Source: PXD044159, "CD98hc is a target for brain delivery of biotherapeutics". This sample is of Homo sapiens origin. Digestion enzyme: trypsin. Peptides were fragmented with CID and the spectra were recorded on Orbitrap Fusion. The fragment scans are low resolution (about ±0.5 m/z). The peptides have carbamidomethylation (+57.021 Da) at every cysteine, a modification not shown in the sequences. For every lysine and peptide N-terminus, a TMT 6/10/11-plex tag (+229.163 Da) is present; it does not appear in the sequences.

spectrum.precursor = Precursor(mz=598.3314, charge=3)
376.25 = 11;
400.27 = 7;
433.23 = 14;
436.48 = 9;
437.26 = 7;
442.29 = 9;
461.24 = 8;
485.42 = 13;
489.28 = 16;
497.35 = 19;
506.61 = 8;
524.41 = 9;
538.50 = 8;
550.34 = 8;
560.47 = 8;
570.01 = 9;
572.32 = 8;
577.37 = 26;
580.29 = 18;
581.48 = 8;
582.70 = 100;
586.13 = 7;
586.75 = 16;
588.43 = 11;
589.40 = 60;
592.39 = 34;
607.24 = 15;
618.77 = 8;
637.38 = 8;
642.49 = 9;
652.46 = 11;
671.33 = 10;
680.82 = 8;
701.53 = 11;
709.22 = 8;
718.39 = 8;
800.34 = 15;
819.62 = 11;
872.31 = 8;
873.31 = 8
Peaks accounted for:
| m/z | ion |
|---|---|
| 376.25 | y1 +K |
| 433.23 | y2 +G |
| 580.29 | y3 +M(ox) |
| 637.38 | y4 +G |
| 718.39 | y12++ |
| 671.33 | b4 |
| 442.29 | b6++ +LV |
| 550.34 | b8++ +ES |
| 607.24 | b10++ +GG |
| 680.82 | b11++ +M(ox) |
| 570.01 | b9-H2O++ |
| 592.39 | prec-H2O+++ |
| 581.48 | y3 M+1 |
Hits:
1. QAIELVESGGM(ox)GK (99%)
Elemental formula: C71[13C]8H135N17[15N]2O25S
Matched intensity: 27%
Bond coverage: 8 of 12
Source protein: Sodium/hydrogen exchanger 1 (SLC9A1, P19634)
Protein's organism: Homo sapiens
Measured neutral mass: 1791.972 Da
Order not shown by the fragments: A2-E4, L5-V6, E7-S8